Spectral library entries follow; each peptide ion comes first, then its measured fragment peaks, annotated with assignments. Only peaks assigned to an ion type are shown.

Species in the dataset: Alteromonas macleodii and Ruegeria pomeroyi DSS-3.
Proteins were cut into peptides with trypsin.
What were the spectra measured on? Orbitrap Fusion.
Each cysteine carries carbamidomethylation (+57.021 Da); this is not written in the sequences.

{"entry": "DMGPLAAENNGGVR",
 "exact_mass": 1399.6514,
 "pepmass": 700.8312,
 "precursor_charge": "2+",
 "peaks": {"816.394": [999, "y_8+"],"887.431": [779, "y_9+"],"745.357": [386, "y_7+"],"183.149": [253, "internal-PL-CO"],"616.316": [209, "y_6+"],"1000.515": [191, "y_10+"],"155.081": [182, "internal-GP"],"219.079": [155, "a_2+"],"175.119": [153, "y_1+"],"211.144": [136, "internal-PL"],"1154.588": [126, "y_12+"],"1097.572": [120, "y_11+"],"268.165": [118, "internal-GPL"],"549.289": [103, "y_11++"],"247.075": [102, "b_2+"],"282.180": [66, "internal-PLA"],"585.273": [64, "b_6+"],"339.201": [63, "internal-GPLA"],"388.231": [57, "y_4+"],"502.277": [57, "y_5+"],"401.146": [54, "b_4+"],"304.095": [53, "b_3+"],"799.373": [53, "y_8-NH3+"],"486.238": [49, "a_5+"],"286.121": [48, "internal-MGP"],"514.233": [46, "b_5+"],"371.207": [42, "y_4-NH3+"],"577.797": [39, "y_12++"],"870.413": [37, "y_9-NH3+"],"189.069": [34, "internal-MG"],"331.207": [31, "y_3+"],"158.092": [28, "y_1-NH3+"],"496.221": [28, "b_5-H2O+"],"599.295": [28, "y_6-NH3+"]}}
Match confidence: 99%

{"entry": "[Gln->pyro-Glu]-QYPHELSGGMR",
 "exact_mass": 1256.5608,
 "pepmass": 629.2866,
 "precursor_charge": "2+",
 "peaks": {"749.359": [999, "y_7+"],"620.318": [793, "y_6+"],"492.239": [615, "y_9++"],"235.118": [538, "internal-PH"],"507.234": [525, "y_5+"],"443.713": [490, "y_8++"],"886.418": [438, "y_8+"],"509.214": [397, "b_4+"],"481.219": [358, "a_4+"],"175.119": [352, "y_1+"],"207.124": [342, "internal-PH-CO"],"638.255": [332, "b_5+"],"420.202": [172, "y_4+"],"247.107": [141, "a_2+"],"751.346": [132, "b_6+"],"610.262": [113, "a_5+"],"983.469": [109, "y_9+"],"731.345": [108, "y_7-H2O+"],"364.161": [100, "internal-PHE"],"158.092": [91, "y_1-NH3+"],"483.234": [77, "y_9-H2O++"],"620.776": [66, "parent-NH3++"],"372.153": [64, "b_3+"],"952.412": [61, "b_9+"],"267.108": [61, "internal-HE"],"732.340": [58, "y_7-NH3+"],"403.173": [40, "y_4-NH3+"],"723.344": [38, "a_6+"],"490.206": [37, "y_5-NH3+"],"820.361": [34, "b_7-H2O+"]}}
Match confidence: 99%